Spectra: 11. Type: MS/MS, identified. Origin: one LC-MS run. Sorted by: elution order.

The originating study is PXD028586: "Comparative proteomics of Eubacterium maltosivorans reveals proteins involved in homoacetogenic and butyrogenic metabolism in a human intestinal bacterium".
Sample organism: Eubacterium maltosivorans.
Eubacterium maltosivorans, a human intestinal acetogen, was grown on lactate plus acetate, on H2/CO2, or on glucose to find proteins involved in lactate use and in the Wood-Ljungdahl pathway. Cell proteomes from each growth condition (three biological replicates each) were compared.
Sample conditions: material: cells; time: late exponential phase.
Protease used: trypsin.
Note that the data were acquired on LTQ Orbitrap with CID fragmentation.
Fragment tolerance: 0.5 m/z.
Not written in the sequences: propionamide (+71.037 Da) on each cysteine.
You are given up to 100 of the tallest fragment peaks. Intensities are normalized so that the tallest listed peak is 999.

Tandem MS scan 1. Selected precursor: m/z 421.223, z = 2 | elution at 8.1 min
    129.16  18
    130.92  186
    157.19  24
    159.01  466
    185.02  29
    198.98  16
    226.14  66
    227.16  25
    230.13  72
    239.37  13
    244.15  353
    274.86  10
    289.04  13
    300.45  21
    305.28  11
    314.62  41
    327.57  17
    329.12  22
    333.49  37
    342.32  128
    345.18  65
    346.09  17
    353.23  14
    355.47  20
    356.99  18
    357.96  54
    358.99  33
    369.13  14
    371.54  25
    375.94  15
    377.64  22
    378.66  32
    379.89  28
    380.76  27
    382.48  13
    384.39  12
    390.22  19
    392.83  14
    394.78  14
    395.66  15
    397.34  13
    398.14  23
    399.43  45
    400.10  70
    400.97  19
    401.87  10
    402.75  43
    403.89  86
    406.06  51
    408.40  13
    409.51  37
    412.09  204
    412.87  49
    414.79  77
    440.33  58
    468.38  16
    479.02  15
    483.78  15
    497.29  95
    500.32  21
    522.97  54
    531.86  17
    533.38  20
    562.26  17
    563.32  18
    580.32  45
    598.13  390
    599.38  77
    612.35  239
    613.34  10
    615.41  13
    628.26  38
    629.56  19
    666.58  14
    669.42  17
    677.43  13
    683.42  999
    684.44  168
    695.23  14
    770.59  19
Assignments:
244.15: y2 +PK
440.33: y4 +PV
497.29: y5 +G
612.35: y6 +D
683.42: y7 +A
342.32: y7^2
159.01: b2 +SA
230.13: b3 +A
345.18: b4 +D
598.13: b7 +GPV
226.14: y2-H2O
580.32: b7-H2O
412.09: p-H2O^2
613.34: y6 13C
684.44: y7 13C
Rank 1: SAADGPVPK
Match probability: 0.99
Calculated monoisotopic mass: 840.4341 Da; Backbone bonds with an ion: 5 of 8; Organism: Eubacterium maltosivorans; Measured neutral mass: 840.431 Da; Order taken from the database: S1-A2, P6-V7, P8-K9

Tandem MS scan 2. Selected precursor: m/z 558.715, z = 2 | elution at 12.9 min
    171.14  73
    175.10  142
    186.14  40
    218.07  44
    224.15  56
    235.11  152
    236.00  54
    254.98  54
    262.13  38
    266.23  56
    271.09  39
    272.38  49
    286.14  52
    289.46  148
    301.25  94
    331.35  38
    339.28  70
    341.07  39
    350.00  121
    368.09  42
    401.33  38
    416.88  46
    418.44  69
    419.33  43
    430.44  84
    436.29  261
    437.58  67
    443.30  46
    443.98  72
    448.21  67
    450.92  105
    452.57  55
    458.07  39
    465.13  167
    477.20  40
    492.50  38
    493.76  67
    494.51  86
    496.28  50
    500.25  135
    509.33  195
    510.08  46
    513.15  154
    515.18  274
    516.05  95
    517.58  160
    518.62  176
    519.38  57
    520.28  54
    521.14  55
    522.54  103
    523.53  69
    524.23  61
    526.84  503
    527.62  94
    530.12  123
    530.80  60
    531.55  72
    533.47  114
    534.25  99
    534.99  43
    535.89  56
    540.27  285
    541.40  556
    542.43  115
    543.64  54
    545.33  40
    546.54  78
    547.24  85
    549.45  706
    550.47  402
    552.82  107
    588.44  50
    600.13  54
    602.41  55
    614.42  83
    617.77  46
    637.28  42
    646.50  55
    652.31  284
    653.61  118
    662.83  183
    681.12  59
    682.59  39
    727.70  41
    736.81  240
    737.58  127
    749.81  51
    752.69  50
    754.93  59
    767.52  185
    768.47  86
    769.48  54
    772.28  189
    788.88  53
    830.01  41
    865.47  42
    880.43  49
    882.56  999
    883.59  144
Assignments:
175.10: y1 +R
436.29: y3 +FN
652.31: y5 +SE
767.52: y6 +D
882.56: y7 +D
235.11: b2 +SM[+15.9949]
350.00: b3 +D
465.13: b4 +D
681.12: b6 +SE
549.45: p-H2O^2
768.47: y6 13C
883.59: y7 13C
Rank 1: SM[+15.9949]DDSEFNR
Match probability: 0.99
Calculated monoisotopic mass: 1115.4190 Da; Backbone bonds with an ion: 5 of 8; Organism: Eubacterium maltosivorans; Measured neutral mass: 1115.415 Da; Order taken from the database: S1-M2, S5-E6, F7-N8

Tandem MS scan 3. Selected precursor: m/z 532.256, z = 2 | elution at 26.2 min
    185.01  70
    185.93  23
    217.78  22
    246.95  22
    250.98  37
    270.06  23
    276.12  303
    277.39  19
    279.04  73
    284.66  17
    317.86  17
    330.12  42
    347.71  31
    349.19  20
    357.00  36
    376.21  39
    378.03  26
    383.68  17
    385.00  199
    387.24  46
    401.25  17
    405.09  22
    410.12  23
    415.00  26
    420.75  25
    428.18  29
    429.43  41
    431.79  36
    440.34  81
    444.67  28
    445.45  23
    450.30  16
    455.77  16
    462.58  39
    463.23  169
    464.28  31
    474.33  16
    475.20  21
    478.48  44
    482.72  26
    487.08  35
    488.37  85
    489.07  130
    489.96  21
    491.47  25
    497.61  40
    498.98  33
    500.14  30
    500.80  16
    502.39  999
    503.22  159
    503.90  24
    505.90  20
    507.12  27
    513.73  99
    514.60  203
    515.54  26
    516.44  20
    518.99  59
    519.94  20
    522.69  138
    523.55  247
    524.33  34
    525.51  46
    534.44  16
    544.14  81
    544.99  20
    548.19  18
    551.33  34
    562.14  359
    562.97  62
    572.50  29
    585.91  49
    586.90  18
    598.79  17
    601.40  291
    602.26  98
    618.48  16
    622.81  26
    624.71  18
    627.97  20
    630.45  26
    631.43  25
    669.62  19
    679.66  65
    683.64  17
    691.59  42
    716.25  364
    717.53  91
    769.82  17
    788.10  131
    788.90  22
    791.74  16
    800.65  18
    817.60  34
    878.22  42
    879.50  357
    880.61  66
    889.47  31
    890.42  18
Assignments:
276.12: y2 +TR
405.09: y3 +E
502.39: y4 +P
601.40: y5 +V
716.25: y6 +D
879.50: y7 +Y
440.34: y7^2
489.07: y8^2 +P
185.01: b2 +SP
463.23: b4 +YD
562.14: b5 +V
788.10: b7 +PE
889.47: b8 +T
330.12: b3-H2O
544.14: b5-H2O
523.55: p-H2O^2
464.28: b4 13C
503.22: y4 13C
544.99: b5-H2O 13C
562.97: b5 13C
602.26: y5 13C
880.61: y7 13C
890.42: b8 13C
Rank 1: SPYDVPETR
Match probability: 0.99
Calculated monoisotopic mass: 1062.4982 Da; Backbone bonds with an ion: 8 of 8; Organism: Eubacterium maltosivorans; Measured neutral mass: 1062.497 Da; Order taken from the database: none

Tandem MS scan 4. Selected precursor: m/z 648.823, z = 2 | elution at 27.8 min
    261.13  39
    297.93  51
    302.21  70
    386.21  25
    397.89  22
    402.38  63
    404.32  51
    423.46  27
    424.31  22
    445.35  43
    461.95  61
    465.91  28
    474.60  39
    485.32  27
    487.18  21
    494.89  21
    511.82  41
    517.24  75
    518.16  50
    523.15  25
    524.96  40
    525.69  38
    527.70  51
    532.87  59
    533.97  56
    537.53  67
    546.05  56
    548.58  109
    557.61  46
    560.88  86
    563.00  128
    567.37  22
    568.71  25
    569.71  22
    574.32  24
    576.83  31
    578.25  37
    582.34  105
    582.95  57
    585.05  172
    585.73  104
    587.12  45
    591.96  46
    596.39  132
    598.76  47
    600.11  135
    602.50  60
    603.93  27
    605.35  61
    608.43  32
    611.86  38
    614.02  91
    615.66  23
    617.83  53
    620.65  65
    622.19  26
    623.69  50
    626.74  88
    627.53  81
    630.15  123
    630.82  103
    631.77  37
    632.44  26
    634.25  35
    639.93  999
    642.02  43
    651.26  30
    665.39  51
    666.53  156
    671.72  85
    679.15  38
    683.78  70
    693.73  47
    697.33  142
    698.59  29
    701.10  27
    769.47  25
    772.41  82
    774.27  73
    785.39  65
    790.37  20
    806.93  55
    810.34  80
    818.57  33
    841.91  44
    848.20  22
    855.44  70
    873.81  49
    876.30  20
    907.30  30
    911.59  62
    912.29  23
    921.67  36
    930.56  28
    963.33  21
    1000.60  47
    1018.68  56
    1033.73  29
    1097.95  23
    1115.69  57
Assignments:
261.13: y3 +GGK
596.39: y6 +ATY
697.33: y7 +T
810.34: y8 +L
585.05: y11^2 +EQT
386.21: b4
487.18: b5 +T
600.11: b6 +L
772.41: b8 +TA
578.25: y6-H2O
582.34: b6-H2O
855.44: b9-H2O
639.93: p-H2O^2
Rank 1: AGEQTLTATYGGK
Match probability: 0.99
Calculated monoisotopic mass: 1295.6357 Da; Backbone bonds with an ion: 7 of 12; Organism: Eubacterium maltosivorans; Measured neutral mass: 1295.631 Da; Order taken from the database: A1-G2, E3-Q4, T9-Y10, G11-K13

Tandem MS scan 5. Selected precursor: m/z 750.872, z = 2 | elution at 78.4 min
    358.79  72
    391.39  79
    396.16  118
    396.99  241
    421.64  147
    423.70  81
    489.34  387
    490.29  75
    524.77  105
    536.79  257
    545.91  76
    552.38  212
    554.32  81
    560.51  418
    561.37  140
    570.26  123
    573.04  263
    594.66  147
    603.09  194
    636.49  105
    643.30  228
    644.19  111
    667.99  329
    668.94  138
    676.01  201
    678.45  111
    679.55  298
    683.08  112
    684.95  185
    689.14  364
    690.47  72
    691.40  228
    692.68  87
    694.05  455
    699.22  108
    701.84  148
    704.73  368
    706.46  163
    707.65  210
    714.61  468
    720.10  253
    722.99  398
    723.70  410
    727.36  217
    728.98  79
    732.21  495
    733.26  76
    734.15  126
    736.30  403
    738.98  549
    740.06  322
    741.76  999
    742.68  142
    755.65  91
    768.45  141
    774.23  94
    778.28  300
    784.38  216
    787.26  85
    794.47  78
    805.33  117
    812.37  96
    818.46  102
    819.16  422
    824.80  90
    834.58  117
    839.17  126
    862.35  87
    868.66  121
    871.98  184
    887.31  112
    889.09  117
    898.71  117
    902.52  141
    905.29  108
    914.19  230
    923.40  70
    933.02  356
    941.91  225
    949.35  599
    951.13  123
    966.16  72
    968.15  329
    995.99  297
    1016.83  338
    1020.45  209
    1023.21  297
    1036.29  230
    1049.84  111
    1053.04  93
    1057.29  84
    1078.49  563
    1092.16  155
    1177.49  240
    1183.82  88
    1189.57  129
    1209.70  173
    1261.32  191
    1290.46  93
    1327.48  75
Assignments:
489.34: y4
560.51: y5 +A
689.14: y6 +E
818.46: y7 +E
949.35: y8 +M
1078.49: y9 +E
1177.49: y10 +V
1290.46: y11 +L
552.38: b5
812.37: b7 +ME
794.47: b7-H2O
923.40: b8-H2O
741.76: p-H2O^2
490.29: y4 13C
561.37: y5 13C
Rank 1: LPLVEMEEANEAR
Match probability: 0.99
Calculated monoisotopic mass: 1499.7290 Da; Backbone bonds with an ion: 8 of 12; Organism: Eubacterium maltosivorans; Measured neutral mass: 1499.729 Da; Order taken from the database: L1-P2, N10-R13

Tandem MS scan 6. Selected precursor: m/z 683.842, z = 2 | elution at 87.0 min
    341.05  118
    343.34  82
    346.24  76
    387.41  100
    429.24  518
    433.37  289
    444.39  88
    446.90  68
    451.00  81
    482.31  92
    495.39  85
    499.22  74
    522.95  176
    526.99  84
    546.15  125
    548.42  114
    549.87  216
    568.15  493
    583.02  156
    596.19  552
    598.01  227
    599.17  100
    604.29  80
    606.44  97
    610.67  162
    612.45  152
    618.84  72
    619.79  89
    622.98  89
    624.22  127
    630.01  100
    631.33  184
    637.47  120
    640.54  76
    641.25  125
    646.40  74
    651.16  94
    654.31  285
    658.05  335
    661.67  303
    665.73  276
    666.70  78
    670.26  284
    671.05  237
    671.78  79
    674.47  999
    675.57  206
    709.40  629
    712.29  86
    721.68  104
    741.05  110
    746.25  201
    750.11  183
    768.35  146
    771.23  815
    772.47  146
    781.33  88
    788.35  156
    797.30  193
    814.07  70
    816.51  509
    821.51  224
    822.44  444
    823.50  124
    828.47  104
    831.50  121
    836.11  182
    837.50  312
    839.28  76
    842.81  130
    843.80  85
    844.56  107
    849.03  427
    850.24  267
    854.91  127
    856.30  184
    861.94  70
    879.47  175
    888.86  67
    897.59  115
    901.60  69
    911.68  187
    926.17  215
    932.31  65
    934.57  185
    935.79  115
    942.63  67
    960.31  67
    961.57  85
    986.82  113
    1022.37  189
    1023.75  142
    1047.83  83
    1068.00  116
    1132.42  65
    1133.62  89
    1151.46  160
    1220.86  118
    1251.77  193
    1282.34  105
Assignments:
596.19: y5
709.40: y6 +I
822.44: y7 +I
658.05: b7
771.23: b8 +I
934.57: b9 +Y
346.24: y6-H2O^2
646.40: y12-H2O^2
674.47: p-H2O^2
823.50: y7 13C
Rank 1: GGADMLIIYNSGR
Match probability: 0.90
Calculated monoisotopic mass: 1365.6711 Da; Backbone bonds with an ion: 4 of 12; Organism: Eubacterium maltosivorans; Measured neutral mass: 1365.669 Da; Order taken from the database: G1-L6, N10-R13

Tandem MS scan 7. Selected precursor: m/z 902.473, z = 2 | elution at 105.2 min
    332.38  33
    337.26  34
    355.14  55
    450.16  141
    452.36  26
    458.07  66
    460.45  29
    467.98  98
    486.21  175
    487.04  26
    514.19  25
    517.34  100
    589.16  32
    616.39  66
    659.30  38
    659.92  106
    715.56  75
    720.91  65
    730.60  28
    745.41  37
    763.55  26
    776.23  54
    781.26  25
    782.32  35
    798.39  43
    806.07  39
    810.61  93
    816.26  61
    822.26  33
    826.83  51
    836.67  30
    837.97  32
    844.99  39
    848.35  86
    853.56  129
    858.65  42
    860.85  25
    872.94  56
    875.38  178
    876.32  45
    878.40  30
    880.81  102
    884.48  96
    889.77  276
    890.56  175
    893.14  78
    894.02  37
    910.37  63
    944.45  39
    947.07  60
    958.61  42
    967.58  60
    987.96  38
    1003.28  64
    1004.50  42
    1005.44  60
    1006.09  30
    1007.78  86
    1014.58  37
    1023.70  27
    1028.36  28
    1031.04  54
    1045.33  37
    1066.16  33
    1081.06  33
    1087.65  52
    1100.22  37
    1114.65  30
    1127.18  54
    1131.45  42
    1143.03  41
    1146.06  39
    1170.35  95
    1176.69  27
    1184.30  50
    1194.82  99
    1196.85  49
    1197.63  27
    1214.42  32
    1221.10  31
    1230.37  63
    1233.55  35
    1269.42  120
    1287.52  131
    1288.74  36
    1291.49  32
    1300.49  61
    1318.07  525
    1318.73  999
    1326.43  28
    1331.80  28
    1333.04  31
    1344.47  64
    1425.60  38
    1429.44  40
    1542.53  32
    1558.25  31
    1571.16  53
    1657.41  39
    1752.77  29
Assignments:
517.34: y5
616.39: y6 +V
1318.73: y12
659.92: y12^2
810.61: y15^2 +STI
486.21: b5
487.04: b5 13C
Rank 1: ALSTIPESFEIVGPESK
Match probability: 0.99
Calculated monoisotopic mass: 1802.9302 Da; Backbone bonds with an ion: 4 of 16; Organism: Eubacterium maltosivorans; Measured neutral mass: 1802.931 Da; Order taken from the database: A1-L2, S3-I5, P6-I11, G13-K17

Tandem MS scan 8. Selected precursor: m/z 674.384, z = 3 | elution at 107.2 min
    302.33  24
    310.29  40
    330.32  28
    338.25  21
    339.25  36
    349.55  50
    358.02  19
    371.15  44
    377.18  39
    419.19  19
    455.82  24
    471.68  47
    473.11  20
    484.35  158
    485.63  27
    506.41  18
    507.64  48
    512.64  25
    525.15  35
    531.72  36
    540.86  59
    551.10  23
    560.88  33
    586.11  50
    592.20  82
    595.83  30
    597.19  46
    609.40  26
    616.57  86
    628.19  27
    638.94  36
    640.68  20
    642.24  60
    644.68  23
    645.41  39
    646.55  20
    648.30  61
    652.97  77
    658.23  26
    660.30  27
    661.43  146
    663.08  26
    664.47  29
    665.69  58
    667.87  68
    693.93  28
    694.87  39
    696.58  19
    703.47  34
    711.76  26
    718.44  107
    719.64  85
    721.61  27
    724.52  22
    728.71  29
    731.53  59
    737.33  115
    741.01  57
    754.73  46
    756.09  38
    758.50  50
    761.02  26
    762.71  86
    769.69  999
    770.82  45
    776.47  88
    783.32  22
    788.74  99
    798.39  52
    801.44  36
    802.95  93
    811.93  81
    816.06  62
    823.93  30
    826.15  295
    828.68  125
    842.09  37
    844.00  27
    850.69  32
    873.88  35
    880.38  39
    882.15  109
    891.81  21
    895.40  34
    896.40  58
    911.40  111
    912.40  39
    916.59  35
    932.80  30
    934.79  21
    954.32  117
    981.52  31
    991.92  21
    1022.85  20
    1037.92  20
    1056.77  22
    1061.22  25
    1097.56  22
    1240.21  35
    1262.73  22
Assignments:
661.43: y7
798.39: y8 +H
769.69: y15^2
826.15: y16^2 +L
954.32: y19^2 +SGL
484.35: b5
801.44: b8 +PGY
911.40: y9 or y18^2
Rank 1: ISGLLPGYPLVLHGSSSVPK
Match probability: 0.90
Calculated monoisotopic mass: 2020.1357 Da; Backbone bonds with an ion: 6 of 19; Organism: Eubacterium maltosivorans; Measured neutral mass: 2020.130 Da; Order taken from the database: S2-L4, P6-Y8, P9-L12, G14-K20

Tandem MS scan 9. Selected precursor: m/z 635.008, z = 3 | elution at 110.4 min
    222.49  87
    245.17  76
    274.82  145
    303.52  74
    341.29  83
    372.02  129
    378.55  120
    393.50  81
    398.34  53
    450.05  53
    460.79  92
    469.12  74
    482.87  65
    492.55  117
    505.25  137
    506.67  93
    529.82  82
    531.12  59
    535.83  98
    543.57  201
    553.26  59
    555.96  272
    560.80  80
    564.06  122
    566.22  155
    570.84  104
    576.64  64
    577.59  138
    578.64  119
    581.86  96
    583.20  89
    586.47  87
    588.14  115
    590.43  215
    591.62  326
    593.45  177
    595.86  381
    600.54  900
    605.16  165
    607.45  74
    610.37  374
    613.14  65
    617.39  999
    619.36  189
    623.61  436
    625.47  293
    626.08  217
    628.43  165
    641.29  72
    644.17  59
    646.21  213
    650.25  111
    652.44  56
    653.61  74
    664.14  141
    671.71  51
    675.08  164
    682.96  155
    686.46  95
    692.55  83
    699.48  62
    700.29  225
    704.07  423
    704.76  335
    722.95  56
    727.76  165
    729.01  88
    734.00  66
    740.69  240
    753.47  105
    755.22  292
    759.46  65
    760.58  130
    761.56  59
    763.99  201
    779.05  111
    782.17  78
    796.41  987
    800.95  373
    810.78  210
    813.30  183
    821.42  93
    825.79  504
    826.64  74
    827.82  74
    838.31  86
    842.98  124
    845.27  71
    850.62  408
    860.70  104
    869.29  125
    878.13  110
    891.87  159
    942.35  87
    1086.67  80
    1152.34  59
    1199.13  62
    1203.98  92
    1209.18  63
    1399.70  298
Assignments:
605.16: y5
704.07: y6 +V
393.50: b7^2
543.57: b10^2 +GQD
600.54: b11^2 +I
1399.70: b13 +VT
700.29: b13^2
588.14: y5-NH3
796.41: b15-H2O^2
591.62: b11-H2O^2 or b11-NH3^2
Rank 1: SKNLLDDGQDIVTPLFK
Match probability: 0.90
Calculated monoisotopic mass: 1902.0098 Da; Backbone bonds with an ion: 5 of 16; Organism: Eubacterium maltosivorans; Measured neutral mass: 1902.002 Da; Order taken from the database: S1-D7, G8-D10, P14-K17

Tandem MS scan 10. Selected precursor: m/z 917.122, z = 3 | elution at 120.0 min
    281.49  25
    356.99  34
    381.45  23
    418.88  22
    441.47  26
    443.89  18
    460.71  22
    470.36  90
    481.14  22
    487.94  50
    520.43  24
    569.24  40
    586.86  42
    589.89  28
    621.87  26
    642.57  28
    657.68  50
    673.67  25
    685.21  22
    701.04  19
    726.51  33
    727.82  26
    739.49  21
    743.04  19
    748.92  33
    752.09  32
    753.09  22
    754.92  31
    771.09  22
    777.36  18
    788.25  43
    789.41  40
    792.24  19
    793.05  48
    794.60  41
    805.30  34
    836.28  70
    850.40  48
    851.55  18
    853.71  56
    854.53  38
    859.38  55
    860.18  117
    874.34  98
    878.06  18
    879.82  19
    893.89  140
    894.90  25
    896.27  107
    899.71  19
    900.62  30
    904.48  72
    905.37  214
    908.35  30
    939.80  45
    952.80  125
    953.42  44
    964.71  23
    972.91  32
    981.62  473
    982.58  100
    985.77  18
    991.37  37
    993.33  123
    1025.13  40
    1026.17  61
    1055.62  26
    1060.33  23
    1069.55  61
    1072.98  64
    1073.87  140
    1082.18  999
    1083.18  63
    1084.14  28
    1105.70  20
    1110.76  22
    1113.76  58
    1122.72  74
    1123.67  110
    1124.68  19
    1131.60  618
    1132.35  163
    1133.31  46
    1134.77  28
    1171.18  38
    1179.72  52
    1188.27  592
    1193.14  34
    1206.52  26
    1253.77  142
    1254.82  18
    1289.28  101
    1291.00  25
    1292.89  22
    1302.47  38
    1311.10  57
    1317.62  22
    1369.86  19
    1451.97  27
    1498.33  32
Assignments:
874.34: y16^2
952.80: y18^2 +SA
981.62: y19^2 +G
1025.13: y20^2 +S
1082.18: y21^2 +N
1131.60: y22^2 +V
1188.27: y23^2 +L
1289.28: y25^2 +AM
788.25: b8
905.37: b19^2
470.36: b5-H2O
896.27: b19-H2O^2
860.18: y25^3 or b18-H2O^2
1253.77: y24^2 or b13
Rank 1: TAAMLVNSGSAYSQGLADAFKATFEAK
Match probability: 0.99
Calculated monoisotopic mass: 2748.3429 Da; Backbone bonds with an ion: 9 of 26; Organism: Eubacterium maltosivorans; Measured neutral mass: 2748.344 Da; Order taken from the database: T1-A2, A3-M4, S10-A11, Y12-A19, F20-K27

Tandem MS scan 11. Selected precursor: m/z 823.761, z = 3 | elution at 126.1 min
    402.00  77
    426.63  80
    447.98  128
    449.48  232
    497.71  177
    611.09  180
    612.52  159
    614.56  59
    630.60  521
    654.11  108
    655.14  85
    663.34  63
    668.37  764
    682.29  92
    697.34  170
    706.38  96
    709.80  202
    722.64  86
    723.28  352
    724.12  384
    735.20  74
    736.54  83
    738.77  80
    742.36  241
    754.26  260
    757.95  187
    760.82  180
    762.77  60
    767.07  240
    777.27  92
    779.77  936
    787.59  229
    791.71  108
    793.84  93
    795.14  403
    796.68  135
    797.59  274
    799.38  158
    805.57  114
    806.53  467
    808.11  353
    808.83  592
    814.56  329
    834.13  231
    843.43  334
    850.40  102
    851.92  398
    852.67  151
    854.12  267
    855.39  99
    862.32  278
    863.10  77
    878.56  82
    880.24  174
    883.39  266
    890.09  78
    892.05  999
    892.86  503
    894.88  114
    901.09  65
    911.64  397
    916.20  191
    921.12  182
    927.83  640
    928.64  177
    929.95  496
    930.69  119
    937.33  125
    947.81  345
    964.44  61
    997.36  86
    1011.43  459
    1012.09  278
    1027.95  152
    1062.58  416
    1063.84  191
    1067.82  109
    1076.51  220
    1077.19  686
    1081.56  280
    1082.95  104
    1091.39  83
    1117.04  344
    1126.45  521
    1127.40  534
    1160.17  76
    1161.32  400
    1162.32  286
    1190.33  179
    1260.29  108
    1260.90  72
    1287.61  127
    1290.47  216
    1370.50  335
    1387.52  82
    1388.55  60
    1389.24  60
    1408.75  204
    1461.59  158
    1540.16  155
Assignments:
668.37: y6
911.64: y9 +GSV
1081.56: y11 +GL
754.26: y15^2
862.32: b9
1062.58: b11 +TV
1260.90: b13 +VV
723.28: b15^2 +QG
779.77: b16^2 +L
808.83: b17^2 +G
851.92: b18^2 +S
929.95: b20^2 +VG
1011.43: b21^2 +Y
1077.19: b22^2 +M
1126.45: b23^2 +V
921.12: b20-H2O^2
Rank 1: FGADTAEGLTVVVQGLGSVGYMVAK
Match probability: 0.99
Calculated monoisotopic mass: 2468.2621 Da; Backbone bonds with an ion: 14 of 24; Organism: Eubacterium maltosivorans; Measured neutral mass: 2468.261 Da; Order taken from the database: F1-L9, A24-K25